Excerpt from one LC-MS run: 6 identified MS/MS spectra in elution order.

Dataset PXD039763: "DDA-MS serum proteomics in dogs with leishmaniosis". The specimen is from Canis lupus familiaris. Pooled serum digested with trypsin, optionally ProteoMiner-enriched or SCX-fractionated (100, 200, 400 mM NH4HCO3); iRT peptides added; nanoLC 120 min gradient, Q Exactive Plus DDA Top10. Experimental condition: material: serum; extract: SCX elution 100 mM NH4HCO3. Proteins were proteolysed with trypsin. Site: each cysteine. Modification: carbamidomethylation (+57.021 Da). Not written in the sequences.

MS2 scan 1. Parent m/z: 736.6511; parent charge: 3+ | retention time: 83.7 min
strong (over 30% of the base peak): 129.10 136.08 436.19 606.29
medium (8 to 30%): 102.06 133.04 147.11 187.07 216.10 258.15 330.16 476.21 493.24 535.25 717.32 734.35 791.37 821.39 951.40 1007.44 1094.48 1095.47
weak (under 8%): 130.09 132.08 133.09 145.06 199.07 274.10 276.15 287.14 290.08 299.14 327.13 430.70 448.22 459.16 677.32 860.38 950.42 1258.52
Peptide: KYSNPSNCYSGESQAVCEK
Probability: 0.99
Ion assignments:
m/z 147.11: y_1
m/z 276.15: y_2
m/z 436.19: y_3
m/z 535.25: y_4
m/z 606.29: y_5
m/z 734.35: y_6
m/z 821.39: y_7
m/z 950.42: y_8
m/z 1007.44: y_9
m/z 1094.48: y_10
m/z 493.24: b_4
m/z 677.32: b_6
m/z 791.37: b_7
m/z 951.40: b_8
m/z 476.21: b_8++
m/z 1258.52: b_11
m/z 129.10: y_1-H2O
m/z 130.09: y_1-NH3
m/z 258.15: y_2-H2O
m/z 717.32: y_6-NH3
m/z 287.14: b_5-NH3++
m/z 330.16: b_6-H2O++
m/z 145.06: int(SG)
m/z 187.07: int(GE)
m/z 216.10: int(SQ)
m/z 274.10: int(SGE)
m/z 290.08: int(CE)
m/z 299.14: int(SNP)
m/z 459.16: int(PSNC)
m/z 102.06: immonium E
m/z 133.04: immonium C(cam)
m/z 136.08: immonium Y

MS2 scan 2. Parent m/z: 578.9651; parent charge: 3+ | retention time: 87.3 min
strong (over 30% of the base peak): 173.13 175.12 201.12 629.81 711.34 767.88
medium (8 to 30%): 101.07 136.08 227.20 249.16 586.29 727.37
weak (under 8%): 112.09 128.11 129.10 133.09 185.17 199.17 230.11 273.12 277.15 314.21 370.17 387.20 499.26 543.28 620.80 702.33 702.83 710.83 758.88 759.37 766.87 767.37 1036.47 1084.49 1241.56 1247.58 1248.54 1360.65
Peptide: TVIYSSSNRPSGVPDR
Probability: 0.99
Ion assignments:
m/z 175.12: y_1
m/z 387.20: y_3
m/z 727.37: y_7
m/z 499.26: y_9++
m/z 586.29: y_11++
m/z 629.81: y_12++
m/z 711.34: y_13++
m/z 767.88: y_14++
m/z 201.12: b_2
m/z 314.21: b_3
m/z 273.12: y_2-NH3
m/z 370.17: y_3-NH3
m/z 620.80: y_12-H2O++
m/z 702.33: y_13-H2O++
m/z 702.83: y_13-NH3++
m/z 758.88: y_14-H2O++
m/z 759.37: y_14-NH3++
m/z 173.13: a_2
m/z 249.16: int(IY-CO)
m/z 277.15: int(IY)
m/z 112.09: immonium R-NH3
m/z 136.08: immonium Y

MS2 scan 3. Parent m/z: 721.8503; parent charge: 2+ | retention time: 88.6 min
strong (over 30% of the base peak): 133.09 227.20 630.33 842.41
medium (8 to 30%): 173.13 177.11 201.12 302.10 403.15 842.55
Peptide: VTDADVPDTPAWR
Probability: 0.90
Ion assignments:
m/z 630.33: y_5
m/z 842.41: y_7
m/z 201.12: b_2
m/z 173.13: a_2
m/z 302.10: int(DAD)
m/z 403.15: int(TDAD)

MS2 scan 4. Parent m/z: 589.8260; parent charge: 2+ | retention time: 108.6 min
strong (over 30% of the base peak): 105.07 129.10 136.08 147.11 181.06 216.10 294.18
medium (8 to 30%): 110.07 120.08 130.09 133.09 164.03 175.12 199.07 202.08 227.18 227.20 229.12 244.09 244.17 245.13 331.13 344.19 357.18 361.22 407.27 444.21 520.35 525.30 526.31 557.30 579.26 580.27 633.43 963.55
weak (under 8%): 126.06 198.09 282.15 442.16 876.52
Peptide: SQSNEILLFK
Probability: 0.99
Ion assignments:
m/z 147.11: y_1
m/z 294.18: y_2
m/z 407.27: y_3
m/z 520.35: y_4
m/z 633.43: y_5
m/z 876.52: y_7
m/z 963.55: y_8
m/z 216.10: b_2
m/z 129.10: y_1-H2O
m/z 130.09: y_1-NH3
m/z 198.09: b_2-H2O
m/z 199.07: b_2-NH3
m/z 331.13: int(SNE)
m/z 357.18: int(NEI)
m/z 444.21: int(SNEI)
m/z 120.08: immonium F

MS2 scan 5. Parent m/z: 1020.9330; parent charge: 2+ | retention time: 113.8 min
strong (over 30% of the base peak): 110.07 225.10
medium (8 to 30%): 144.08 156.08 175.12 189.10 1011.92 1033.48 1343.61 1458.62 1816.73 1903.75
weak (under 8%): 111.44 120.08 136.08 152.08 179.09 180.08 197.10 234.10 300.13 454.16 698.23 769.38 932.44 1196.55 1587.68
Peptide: HSGGDEDFYTYGSSVTYR
Probability: 0.90
Ion assignments:
m/z 175.12: y_1
m/z 769.38: y_7
m/z 932.44: y_8
m/z 1033.48: y_9
m/z 1196.55: y_10
m/z 1343.61: y_11
m/z 1587.68: y_13
m/z 225.10: b_2
m/z 454.16: b_5
m/z 698.23: b_7
m/z 197.10: a_2
m/z 1011.92: prec-H2O++
m/z 110.07: immonium H
m/z 120.08: immonium F
m/z 136.08: immonium Y

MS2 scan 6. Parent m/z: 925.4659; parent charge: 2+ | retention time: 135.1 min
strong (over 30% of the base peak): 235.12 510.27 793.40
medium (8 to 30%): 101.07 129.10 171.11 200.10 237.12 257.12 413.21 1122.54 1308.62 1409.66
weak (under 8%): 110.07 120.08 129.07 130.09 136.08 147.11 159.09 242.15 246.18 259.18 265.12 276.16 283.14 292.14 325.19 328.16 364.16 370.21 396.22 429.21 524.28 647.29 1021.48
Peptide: LGAQATWTEVPWPHEK
Probability: 0.99
Ion assignments:
m/z 147.11: y_1
m/z 276.16: y_2
m/z 510.27: y_4
m/z 793.40: y_6
m/z 171.11: b_2
m/z 242.15: b_3
m/z 370.21: b_4
m/z 129.10: y_1-H2O
m/z 130.09: y_1-NH3
m/z 524.28: b_6-H2O
m/z 129.07: int(GA)
m/z 200.10: int(AQ)
m/z 235.12: int(PH)
m/z 257.12: int(GAQ)
m/z 328.16: int(GAQA)
m/z 364.16: int(PHE)
m/z 101.07: immonium Q
m/z 110.07: immonium H
m/z 159.09: immonium W